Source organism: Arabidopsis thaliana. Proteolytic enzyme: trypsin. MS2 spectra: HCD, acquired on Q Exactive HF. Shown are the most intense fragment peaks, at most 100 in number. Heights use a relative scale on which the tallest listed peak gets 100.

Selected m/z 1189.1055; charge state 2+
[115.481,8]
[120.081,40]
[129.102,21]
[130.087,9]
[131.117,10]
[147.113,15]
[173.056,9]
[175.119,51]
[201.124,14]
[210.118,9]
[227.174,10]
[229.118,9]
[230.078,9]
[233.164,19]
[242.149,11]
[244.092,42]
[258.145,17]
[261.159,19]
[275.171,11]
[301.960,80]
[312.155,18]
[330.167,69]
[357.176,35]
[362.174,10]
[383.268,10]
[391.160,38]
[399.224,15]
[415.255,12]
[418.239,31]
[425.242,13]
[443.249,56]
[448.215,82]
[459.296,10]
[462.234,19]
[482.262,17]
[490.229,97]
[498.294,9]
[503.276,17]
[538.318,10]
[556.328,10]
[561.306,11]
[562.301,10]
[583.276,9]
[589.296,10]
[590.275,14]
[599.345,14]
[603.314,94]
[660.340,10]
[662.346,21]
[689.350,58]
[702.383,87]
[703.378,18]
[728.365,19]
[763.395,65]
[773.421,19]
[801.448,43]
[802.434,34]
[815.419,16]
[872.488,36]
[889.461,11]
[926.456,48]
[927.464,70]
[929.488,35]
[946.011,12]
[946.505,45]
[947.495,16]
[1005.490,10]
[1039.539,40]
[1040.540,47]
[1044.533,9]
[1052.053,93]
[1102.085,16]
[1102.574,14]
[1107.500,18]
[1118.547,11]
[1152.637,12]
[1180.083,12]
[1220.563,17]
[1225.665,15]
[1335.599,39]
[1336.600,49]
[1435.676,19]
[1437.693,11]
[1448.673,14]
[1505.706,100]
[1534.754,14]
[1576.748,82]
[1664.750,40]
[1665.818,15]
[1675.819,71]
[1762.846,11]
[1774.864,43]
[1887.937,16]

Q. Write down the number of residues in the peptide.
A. It contains 22 residues.

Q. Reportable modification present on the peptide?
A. No, none to report.

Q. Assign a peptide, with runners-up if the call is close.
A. GADFVIVVAGLDLSQETEDKDR 90%

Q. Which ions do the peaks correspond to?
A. y1 at 175.119, y3 at 418.239, y9 at 1107.500, y10 at 1220.563, y11 at 1335.599, y12 at 1448.673, y13 at 1505.706, y14 at 1576.748, y15 at 1675.819, y16 at 1774.864, y17 at 1887.937, b3 at 244.092, b4 at 391.160, b5 at 490.229, b6 at 603.314, b7 at 702.383, b8 at 801.448, b9 at 872.488, b20++ at 1044.533, a5 at 462.234, prec-H2O++ at 1180.083, internal AGL at 242.149, internal AGLD at 357.176, internal IVVA at 383.268, internal GLDL at 399.224, internal FVIV at 459.296, imm(F) at 120.081
Probable second peptide in the scan: LSELLGVEVVM[Oxidation]ANDSIGEEVQK (2+, m/z 1188.10): y1 at 147.113, b2 at 201.124, y2 at 275.171, b3 at 330.167, b4 at 443.249, y6 at 689.350, y7 at 802.434, y8 at 889.461, y12 at 1336.600, y13 at 1435.676, y16 at 1762.846